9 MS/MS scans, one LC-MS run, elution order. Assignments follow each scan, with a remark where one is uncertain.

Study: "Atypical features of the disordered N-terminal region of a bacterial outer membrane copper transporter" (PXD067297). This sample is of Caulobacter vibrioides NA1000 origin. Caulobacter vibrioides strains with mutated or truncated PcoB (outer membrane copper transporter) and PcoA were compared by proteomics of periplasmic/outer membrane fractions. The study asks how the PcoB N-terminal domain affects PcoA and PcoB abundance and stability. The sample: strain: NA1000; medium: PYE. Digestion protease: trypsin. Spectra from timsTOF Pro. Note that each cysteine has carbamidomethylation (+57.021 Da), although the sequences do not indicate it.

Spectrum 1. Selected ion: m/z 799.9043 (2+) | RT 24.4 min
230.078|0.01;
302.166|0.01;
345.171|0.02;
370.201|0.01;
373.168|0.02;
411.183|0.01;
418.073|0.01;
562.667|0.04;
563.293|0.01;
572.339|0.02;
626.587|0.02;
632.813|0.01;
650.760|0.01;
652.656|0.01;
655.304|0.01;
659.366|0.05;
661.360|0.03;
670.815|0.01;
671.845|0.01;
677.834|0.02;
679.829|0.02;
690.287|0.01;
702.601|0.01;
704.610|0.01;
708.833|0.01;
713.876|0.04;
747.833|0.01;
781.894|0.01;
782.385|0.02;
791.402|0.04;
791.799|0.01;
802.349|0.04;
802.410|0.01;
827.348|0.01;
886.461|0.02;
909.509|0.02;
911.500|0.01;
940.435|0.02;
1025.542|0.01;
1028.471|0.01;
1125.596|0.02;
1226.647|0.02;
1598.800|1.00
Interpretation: GDSITTDHISPAGSIK
Match confidence: 90%
Fragment ions:
572.339  y6
659.366  y7
909.509  y9
1125.596  y11
563.293  y11 2+
1226.647  y12
713.876  y14 2+
373.168  b4
690.287  b7
827.348  b8
940.435  b9
661.360  y13-H2O 2+
791.402  precursor-NH3 2+
1598.800  precursor

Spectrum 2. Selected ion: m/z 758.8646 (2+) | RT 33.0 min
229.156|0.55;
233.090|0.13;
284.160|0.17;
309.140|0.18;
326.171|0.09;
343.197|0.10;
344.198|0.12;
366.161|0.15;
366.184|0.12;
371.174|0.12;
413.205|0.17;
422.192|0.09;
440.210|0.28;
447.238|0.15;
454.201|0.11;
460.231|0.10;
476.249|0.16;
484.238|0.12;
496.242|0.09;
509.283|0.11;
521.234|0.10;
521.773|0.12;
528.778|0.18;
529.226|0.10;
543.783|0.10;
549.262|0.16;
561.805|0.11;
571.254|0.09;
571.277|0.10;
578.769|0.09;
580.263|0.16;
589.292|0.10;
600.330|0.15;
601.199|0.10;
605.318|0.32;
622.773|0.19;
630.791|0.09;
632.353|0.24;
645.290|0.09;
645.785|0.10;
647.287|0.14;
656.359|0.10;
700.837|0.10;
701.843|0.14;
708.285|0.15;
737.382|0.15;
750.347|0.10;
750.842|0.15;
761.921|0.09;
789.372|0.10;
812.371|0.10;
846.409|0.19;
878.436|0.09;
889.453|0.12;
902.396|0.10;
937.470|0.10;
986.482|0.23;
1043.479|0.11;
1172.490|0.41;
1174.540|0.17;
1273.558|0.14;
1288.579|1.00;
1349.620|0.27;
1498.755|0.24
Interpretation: GMTVAAHGSTFGGNPL
Match confidence: 75%
Fragment ions:
229.156  y2
343.197  y3
986.482  y10
460.231  b5
812.371  b9
1174.540  b13
1288.579  b14
326.171  y3-NH3
440.210  y5-NH3
371.174  b4-H2O
578.769  b13-H2O 2+
750.347  precursor-NH3 2+

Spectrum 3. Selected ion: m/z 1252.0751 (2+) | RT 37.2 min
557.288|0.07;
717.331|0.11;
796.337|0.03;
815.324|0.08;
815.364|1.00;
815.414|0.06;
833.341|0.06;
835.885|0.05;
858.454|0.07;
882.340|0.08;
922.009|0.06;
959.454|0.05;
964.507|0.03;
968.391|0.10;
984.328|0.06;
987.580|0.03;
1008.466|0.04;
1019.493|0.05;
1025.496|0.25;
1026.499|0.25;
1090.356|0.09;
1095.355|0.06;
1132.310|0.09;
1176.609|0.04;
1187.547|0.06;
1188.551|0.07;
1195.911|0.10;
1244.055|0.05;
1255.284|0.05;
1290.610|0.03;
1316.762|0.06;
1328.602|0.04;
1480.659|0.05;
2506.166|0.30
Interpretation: ILDTNCDPDGITYPIPGNDDAAR
Match confidence: 60%
Fragment ions:
815.364  y8
1025.496  y10
1188.551  y11
557.288  b5
717.331  b6
1008.466  y10-NH3
815.324  b7-NH3
1026.499  y10 iso1

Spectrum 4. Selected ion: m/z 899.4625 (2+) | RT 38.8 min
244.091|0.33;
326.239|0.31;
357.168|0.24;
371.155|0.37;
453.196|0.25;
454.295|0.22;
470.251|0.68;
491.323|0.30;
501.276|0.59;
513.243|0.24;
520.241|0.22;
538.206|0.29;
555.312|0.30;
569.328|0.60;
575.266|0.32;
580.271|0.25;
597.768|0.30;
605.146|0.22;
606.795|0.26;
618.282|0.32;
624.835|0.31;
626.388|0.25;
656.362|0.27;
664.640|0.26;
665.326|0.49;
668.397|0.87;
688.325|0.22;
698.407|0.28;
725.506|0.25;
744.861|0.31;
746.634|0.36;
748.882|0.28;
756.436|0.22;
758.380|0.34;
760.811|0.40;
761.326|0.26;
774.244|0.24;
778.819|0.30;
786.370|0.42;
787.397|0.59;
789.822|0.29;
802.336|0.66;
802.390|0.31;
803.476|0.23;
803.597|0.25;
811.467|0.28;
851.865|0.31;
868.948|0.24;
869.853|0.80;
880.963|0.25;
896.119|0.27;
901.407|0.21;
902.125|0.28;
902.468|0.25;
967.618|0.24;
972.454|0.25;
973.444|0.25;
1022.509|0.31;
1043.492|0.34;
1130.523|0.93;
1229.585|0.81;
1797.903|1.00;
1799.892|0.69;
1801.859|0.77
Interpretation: DGAILVVSAADGPMPQTR
Match confidence: 90%
Fragment ions:
501.276  y4
901.407  y8
972.454  y9
1043.492  y10
1130.523  y11
1229.585  y12
244.091  b3
569.328  b6
668.397  b7
513.243  y10-H2O 2+
1797.903  precursor

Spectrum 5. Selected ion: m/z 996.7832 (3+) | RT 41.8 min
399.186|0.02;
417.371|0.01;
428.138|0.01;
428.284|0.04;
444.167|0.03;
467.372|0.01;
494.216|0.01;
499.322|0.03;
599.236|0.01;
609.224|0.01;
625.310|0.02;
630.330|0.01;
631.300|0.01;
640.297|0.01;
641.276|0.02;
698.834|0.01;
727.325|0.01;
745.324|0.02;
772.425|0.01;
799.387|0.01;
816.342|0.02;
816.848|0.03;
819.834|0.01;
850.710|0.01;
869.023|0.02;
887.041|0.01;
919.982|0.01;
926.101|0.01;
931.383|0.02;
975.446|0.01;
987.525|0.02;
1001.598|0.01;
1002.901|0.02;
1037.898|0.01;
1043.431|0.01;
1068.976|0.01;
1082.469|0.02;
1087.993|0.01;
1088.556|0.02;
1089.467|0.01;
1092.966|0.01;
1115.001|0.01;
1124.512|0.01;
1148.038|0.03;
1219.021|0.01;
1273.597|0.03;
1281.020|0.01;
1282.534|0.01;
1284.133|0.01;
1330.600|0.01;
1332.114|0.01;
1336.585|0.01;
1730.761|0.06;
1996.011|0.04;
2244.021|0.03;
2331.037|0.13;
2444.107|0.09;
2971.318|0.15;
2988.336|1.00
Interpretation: not identified

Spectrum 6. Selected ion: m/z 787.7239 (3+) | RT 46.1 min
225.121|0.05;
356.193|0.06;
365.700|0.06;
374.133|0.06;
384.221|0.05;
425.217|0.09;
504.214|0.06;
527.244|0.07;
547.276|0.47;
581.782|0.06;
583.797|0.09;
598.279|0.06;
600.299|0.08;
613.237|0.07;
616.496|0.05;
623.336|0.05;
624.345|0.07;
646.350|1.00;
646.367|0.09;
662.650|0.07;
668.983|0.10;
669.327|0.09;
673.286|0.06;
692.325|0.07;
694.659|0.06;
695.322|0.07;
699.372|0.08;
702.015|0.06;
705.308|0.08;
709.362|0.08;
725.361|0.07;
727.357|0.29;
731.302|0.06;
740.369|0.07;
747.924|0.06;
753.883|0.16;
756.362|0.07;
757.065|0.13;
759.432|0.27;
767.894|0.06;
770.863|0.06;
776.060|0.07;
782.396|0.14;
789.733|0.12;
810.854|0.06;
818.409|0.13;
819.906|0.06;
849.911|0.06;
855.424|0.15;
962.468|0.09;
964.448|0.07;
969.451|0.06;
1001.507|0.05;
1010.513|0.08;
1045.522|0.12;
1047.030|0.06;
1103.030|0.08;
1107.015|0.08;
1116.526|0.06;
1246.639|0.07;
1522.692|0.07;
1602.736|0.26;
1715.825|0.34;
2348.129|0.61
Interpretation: LNDPSSIQGGFN[Deamidated]SGNLLVGDISR
Match confidence: 55%
Alternatives: LNDPSSIQGGFNSGN[Deamidated]LLVGDISR [30%]
These differ only in where the modification sits.
Fragment ions (best match):
547.276  y5
646.350  y6
759.432  y7
623.336  y12 2+
725.361  y14 2+
753.883  y15 2+
527.244  b5
727.357  b7
855.424  b8
969.451  b10
1116.526  b11
1602.736  b16
1715.825  b17
1001.507  y20-NH3 2+
709.362  b7-H2O
356.193  internal IQGG

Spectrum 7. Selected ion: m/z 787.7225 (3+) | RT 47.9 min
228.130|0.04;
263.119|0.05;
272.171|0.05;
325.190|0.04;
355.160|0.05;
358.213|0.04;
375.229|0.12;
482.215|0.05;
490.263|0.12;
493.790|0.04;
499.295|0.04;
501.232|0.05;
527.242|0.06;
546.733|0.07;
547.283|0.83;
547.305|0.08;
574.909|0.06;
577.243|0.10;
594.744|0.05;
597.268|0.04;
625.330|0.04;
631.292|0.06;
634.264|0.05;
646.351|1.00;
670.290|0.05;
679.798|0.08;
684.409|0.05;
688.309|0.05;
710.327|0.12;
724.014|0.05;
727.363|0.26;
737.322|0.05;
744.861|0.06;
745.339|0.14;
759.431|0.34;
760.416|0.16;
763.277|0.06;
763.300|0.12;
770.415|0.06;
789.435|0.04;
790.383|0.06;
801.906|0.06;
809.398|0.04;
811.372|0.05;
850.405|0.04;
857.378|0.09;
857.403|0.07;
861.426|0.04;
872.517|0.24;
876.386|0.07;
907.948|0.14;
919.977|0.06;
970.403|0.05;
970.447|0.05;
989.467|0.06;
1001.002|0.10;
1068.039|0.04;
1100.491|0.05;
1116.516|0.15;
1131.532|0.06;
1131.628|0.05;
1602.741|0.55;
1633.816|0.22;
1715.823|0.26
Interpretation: LNDPSSIQ[Deamidated]GGFNSGNLLVGDISR
Match confidence: 70%
Alternatives: LNDPSSIQGGFN[Deamidated]SGNLLVGDISR [5%]; LN[Deamidated]DPSSIQGGFNSGNLLVGDISR [5%]
These differ only in where the modification sits.
Fragment ions (best match):
375.229  y3
490.263  y4
547.283  y5
646.351  y6
759.431  y7
872.517  y8
493.790  y9 2+
527.242  b5
727.363  b7
970.447  b10
1602.741  b16
1715.823  b17
358.213  y3-NH3
809.398  y16-NH3 2+
1001.002  y20-H2O 2+
710.327  b7-NH3
1100.491  b11-NH3

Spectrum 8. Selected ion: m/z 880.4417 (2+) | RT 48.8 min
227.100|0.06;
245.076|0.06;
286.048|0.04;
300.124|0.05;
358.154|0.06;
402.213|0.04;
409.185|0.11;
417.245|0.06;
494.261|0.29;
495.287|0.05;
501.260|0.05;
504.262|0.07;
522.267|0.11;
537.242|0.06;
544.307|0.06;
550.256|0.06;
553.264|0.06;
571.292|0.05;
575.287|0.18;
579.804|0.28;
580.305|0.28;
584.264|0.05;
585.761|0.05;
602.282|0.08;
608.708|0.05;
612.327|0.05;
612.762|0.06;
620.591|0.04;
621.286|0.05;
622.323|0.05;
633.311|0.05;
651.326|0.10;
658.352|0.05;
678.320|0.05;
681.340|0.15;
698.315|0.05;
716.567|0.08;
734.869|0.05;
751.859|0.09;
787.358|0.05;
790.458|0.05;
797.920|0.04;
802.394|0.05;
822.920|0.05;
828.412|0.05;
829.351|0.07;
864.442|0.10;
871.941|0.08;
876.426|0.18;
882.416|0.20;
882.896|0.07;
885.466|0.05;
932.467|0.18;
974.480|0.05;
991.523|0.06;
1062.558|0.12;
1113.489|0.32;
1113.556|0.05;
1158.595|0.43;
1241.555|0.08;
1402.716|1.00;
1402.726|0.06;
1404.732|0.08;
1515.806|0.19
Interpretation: DELPFPAIN[Deamidated]VNDSVTK
Match confidence: 15%
Alternatives: DELPFPAINVN[Deamidated]DSVTK [10%]
These differ only in where the modification sits.
Fragment ions (best match):
1158.595  y11
579.804  y11 2+
1402.726  y13
1515.806  y14
822.920  y15 2+
245.076  b2
358.154  b3
602.282  b5
522.267  y10-H2O 2+
571.292  y11-NH3 2+
584.264  b5-H2O
580.305  y11 2+ iso1

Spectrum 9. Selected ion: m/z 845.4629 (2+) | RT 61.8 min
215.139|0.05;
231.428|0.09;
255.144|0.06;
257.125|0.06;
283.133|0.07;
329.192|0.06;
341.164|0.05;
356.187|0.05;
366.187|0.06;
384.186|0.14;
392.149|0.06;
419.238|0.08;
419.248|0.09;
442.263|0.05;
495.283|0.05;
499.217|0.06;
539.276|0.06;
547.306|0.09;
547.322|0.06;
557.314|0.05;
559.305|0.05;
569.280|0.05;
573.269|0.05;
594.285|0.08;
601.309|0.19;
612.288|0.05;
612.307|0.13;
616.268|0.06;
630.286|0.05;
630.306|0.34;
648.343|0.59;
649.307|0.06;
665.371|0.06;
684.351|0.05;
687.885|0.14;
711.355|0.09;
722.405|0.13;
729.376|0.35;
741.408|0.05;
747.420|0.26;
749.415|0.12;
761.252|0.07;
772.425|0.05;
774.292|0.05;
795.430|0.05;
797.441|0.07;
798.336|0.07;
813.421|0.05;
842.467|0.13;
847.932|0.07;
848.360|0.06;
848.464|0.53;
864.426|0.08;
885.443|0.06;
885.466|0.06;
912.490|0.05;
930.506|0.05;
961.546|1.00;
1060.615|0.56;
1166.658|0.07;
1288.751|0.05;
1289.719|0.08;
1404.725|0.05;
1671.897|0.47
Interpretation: GATATDLVLTVTQMLR
Match confidence: 99%
Fragment ions:
419.248  y3
547.306  y4
648.343  y5
747.420  y6
848.464  y7
961.546  y8
1060.615  y9
1288.751  y11
630.306  b7
729.376  b8
842.467  b9
722.405  y13-NH3 2+
772.425  y14-H2O 2+
384.186  b5-H2O
499.217  b6-H2O
612.307  b7-H2O
711.355  b8-H2O
215.139  internal LT